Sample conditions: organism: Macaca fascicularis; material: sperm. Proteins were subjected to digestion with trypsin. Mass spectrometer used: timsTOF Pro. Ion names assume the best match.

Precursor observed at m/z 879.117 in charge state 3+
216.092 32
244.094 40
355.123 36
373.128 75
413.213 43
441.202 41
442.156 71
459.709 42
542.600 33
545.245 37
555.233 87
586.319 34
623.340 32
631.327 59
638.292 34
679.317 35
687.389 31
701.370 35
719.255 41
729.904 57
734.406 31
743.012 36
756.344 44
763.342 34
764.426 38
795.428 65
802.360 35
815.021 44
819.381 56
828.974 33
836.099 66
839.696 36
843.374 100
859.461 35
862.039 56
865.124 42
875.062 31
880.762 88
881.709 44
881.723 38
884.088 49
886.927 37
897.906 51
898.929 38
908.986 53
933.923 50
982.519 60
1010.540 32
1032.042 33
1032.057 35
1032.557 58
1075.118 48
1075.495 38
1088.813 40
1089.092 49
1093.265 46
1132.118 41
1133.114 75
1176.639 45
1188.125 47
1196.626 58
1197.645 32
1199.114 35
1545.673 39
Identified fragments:
623.340	y(10)^2
687.389	y(11)^2 +K
795.428	y(13)^2 +TD
859.461	y(14)^2 +Q
908.986	y(15)^2 +V
982.519	y(16)^2 +F
1032.057	y(17)^2 +V
1132.118	y(19)^2 +SL
1196.626	y(20)^2 +E
244.094	b(2) +NE
373.128	b(3) +E
819.381	b(7)
1188.125	y(20)-NH3^2
355.123	b(3)-H2O
442.156	b(4)-H2O
555.233	b(5)-H2O
802.360	b(7)-NH3
1032.557	y(17)^2 M+1
What it could be:
  NEESLVFVQTDKPIYKPEQTVK(+43.01) (prob. 35%)
  another sequence or form (prob. 65%)
Precursor neutral mass: 2634.329 Da